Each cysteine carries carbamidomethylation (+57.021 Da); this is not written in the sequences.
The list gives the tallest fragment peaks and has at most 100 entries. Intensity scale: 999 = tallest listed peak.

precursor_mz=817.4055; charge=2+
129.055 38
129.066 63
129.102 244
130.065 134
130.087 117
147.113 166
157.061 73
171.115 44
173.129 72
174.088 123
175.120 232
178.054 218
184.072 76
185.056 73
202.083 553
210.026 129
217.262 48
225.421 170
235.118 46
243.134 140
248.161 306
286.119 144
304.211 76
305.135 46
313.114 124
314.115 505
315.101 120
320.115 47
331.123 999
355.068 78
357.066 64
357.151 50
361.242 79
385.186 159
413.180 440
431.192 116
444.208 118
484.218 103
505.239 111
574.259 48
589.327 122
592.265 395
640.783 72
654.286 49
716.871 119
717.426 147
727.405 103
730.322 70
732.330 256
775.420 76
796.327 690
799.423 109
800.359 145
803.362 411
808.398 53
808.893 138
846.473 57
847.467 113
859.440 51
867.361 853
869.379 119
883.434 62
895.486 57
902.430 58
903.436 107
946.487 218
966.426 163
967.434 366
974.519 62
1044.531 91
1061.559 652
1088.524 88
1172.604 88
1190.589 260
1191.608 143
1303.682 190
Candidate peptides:
1) NSELESQEKNNLTK (almost certain)
Molecular formula: C66H112N20O28; Monoisotopic mass: 1632.7955 Da; Precursor error: +0.6 ppm; Share of listed intensity explained: 37%; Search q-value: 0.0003; Protein match: Valine/tyrosine/tryptophan amino-acid permease 1 (TAT1, P38085); Position in protein: 79-92; Measured neutral mass: 1632.796 Da; Residues the ladder does not order: N1-S2
Annotated peaks: 147.113 [y1], 248.161 [y2], 361.242 [y3], 589.327 [y5], 717.426 [y6], 846.473 [y7], 974.519 [y8], 1061.559 [y9], 1190.589 [y10], 1303.682 [y11], 716.871 [y12^2], 202.083 [b2], 331.123 [b3], 444.208 [b4], 129.102 [y1-H2O], 130.087 [y1-NH3], 1044.531 [y9-NH3], 1172.604 [y10-H2O], 184.072 [b2-H2O], 185.056 [b2-NH3], 313.114 [b3-H2O], 174.088 [a2], 808.398 [p-H2O^2], 808.893 [p-NH3^2]

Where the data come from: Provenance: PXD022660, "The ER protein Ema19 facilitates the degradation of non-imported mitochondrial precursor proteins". Organisms in this study: Chlamydomonas reinhardtii and Saccharomyces cerevisiae. Conditions of this sample: material: cell lysate; medium: full medium with 2% glucose; extract: GFP-Trap co-immunoprecipitation, on-bead tryptic digest. Peptides were generated by digestion with trypsin. The spectra were recorded on Q Exactive HF. Charge deconvolution was applied to those fragments whose charge was readable.